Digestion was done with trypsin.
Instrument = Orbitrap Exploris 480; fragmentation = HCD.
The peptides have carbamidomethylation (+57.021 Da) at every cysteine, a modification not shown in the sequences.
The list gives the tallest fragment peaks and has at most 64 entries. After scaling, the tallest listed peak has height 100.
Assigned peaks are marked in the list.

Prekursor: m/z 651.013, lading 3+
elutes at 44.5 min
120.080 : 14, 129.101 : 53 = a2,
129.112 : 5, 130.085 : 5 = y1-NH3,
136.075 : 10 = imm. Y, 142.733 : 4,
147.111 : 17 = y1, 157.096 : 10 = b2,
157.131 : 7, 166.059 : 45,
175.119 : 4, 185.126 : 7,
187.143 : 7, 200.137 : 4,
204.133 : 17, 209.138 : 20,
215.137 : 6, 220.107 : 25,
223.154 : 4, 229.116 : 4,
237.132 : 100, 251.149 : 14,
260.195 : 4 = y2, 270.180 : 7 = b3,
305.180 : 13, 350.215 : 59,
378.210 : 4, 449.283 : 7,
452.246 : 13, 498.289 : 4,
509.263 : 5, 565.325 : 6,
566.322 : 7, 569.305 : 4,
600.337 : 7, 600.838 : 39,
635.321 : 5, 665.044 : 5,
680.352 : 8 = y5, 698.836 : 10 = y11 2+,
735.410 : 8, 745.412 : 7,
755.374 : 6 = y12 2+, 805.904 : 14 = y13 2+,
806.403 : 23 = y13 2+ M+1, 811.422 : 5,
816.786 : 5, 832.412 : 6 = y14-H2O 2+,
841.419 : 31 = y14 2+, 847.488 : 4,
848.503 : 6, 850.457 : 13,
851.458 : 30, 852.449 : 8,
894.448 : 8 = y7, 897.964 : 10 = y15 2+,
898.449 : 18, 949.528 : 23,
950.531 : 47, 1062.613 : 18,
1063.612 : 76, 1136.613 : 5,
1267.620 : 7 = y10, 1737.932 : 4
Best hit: GVIATIEMNKDVEQYLK - high, 99%
PTMs: none; Bonds covered: 10 of 16; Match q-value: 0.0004; Neutral mass: 1950.017 Da
Probably mixed in: VHLVGIDIFTGK [z=2] - y2 (204.133) | b2 (237.132) | y3 (305.180) | b3 (350.215) | b4 (449.283) | y4 (452.246) | y5 (565.325) | y8 (850.457) | y9 (949.528) | y10 (1062.613)